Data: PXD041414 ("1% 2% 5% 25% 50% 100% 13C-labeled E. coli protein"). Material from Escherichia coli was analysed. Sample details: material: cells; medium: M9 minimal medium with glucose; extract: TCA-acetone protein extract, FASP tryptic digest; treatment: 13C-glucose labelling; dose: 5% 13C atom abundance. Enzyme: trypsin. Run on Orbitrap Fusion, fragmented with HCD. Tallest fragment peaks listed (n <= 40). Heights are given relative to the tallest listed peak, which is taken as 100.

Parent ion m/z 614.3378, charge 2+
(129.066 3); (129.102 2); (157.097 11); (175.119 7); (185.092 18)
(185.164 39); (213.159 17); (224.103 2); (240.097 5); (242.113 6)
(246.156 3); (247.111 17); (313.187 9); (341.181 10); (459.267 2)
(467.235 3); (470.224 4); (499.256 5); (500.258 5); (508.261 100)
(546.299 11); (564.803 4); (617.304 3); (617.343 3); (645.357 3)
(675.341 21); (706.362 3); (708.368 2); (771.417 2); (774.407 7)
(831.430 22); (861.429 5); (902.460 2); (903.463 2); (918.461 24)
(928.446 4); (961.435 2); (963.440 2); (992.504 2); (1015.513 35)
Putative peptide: VLPSGVESNVAR
Certainty: 0.99
Not ruled out: none close
Molecular formula: C52H90N16O18 | Calculated monoisotopic mass: 1226.6619 Da | Bonds covered: 10 of 11 | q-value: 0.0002 | Species: Escherichia coli | Precursor neutral mass: 1226.661 Da | Residues the ladder does not order: N9-V10
Fragment assignments: {"175.119": "y1 +R", "246.156": "y2 +A", "459.267": "y4 +NV", "546.299": "y5 +S", "675.341": "y6 +E", "774.407": "y7 +V", "831.430": "y8 +G", "918.461": "y9 +S", "1015.513": "y10 +P", "508.261": "y10^2", "564.803": "y11^2 +L", "213.159": "b2 +VL", "499.256": "y10-H2O^2", "185.164": "a2", "129.102": "int. GV-CO", "157.097": "int. GV", "185.092": "int. PS", "224.103": "int. PSG-H2O", "242.113": "int. PSG", "341.181": "int. PSGV", "470.224": "int. PSGVE"}